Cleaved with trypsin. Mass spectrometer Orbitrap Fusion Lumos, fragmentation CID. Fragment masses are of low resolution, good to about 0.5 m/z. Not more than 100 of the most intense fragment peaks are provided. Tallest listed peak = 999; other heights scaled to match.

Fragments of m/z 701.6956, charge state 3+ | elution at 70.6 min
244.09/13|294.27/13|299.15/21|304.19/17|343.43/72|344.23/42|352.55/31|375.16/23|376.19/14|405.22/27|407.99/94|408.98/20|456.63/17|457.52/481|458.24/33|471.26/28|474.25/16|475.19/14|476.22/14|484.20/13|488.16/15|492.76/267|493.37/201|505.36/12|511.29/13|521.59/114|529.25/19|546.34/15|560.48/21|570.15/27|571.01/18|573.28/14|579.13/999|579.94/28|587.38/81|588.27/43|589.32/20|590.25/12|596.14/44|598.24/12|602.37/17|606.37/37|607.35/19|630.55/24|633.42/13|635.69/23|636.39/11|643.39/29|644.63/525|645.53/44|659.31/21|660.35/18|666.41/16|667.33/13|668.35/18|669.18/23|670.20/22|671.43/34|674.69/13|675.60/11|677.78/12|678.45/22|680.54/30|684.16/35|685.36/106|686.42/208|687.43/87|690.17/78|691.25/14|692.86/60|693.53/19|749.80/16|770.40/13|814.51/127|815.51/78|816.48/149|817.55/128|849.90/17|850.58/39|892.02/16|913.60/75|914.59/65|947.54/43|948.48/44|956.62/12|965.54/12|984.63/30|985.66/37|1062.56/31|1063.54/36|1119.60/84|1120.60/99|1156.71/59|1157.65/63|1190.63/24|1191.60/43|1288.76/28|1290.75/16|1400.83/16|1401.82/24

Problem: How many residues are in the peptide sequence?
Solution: 18 residues.

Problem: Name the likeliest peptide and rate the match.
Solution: [+229.1629]-TGAQVQVAGDMLPNSTER 99%

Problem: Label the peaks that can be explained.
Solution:
- y3+, 405.22
- b6++, 407.99
- b7++, 457.52
- b8++, 492.76
- b9++, 521.59
- y10++, 560.48
- b10++, 579.13
- b4+, 587.38
- y5+, 606.37
- y5+ 13C, 607.35
- b11++, 644.63
- y6-H2O+, 685.36
- b5+, 686.42
- b5+ 13C, 687.43
- b6+, 814.51
- b6+ 13C, 815.51
- y7+, 816.48
- b7+, 913.60
- y8+, 947.54
- b8+, 984.63
- y9+, 1062.56
- y10+, 1119.60
- b10+, 1156.71
- y11+, 1190.63
- b12+, 1400.83

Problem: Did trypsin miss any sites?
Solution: No.

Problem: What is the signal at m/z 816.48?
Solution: m/z: 816.48 | Ion: y7+ | Description: the last 7 residues (LPNSTER), charge 1+